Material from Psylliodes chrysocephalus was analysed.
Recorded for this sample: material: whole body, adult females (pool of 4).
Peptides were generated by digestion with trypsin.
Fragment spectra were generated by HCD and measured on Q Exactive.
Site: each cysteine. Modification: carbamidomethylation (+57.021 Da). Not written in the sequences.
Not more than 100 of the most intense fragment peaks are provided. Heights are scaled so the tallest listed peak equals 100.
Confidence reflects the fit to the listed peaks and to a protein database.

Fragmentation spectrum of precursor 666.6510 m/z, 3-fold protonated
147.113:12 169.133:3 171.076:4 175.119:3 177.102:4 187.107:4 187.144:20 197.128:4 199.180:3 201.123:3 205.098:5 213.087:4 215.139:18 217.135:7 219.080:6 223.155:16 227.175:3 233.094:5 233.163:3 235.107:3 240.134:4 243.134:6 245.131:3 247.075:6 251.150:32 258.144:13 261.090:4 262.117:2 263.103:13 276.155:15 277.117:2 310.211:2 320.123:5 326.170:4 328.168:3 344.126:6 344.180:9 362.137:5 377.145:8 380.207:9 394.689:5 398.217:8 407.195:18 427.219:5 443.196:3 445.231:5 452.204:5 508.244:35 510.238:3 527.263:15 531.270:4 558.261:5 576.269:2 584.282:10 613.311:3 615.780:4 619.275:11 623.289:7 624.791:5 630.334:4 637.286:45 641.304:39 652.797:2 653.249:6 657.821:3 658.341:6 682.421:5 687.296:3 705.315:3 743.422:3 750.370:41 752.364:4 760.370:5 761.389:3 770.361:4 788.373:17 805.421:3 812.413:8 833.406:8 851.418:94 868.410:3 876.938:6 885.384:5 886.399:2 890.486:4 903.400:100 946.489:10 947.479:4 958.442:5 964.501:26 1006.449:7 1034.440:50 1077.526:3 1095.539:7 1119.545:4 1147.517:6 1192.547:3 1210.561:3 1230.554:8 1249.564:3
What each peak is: 147.113 y1 | 177.102 int GF-CO | 187.144 int LT-CO | 197.128 int LT-H2O | 205.098 int GF | 215.139 int LT | 217.135 int ML-CO | 219.080 int DM-CO | 223.155 a2 | 233.094 int TM | 235.107 int FD-CO | 243.134 int LE | 245.131 int ML | 247.075 int DM | 251.150 b2 | 258.144 y2-H2O | 261.090 int ME | 262.117 int GGF | 263.103 int FD | 276.155 y2 | 277.117 int FE | 320.123 int GFD | 326.170 int TLE-H2O | 344.126 int ETM-H2O | 344.180 int TLE | 362.137 int ETM | 377.145 int GGFD | 380.207 b3-H2O | 394.689 b7++ | 398.217 b3 | 407.195 y3 | 443.196 b8-H2O++ | 445.231 int TLET | 452.204 b8++ | 508.244 y4 | 527.263 b4 | 584.282 b5 | 613.311 a6 | 615.780 b11-H2O++ | 619.275 y5-H2O | 623.289 b6-H2O | 624.791 b11++ | 637.286 y5 | 641.304 b6 | 750.370 y6 | 770.361 b7-H2O | 788.373 b7 | 833.406 y7-H2O | 851.418 y7 | 885.384 b8-H2O | 903.400 b8 | 946.489 y8-H2O | 947.479 y8-NH3 | 964.501 y8 | 1006.449 a9 | 1034.440 b9 | 1077.526 y9-H2O | 1095.539 y9 | 1147.517 b10 | 1210.561 y10 | 1230.554 b11-H2O
Call: HLFEGGFDMLTLETMEK
Est. probability: 99%
Modified residues: none | Molecular formula: C89H136N20O28S2 | Theoretical neutral mass: 1996.9274 Da | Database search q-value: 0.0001 | Protein: Troponin T (PSYICH_LOCUS3557, A0A9P0CL13) | Residues: 261-277 | Organism: Psylliodes chrysocephalus | Measured neutral mass: 1996.931 Da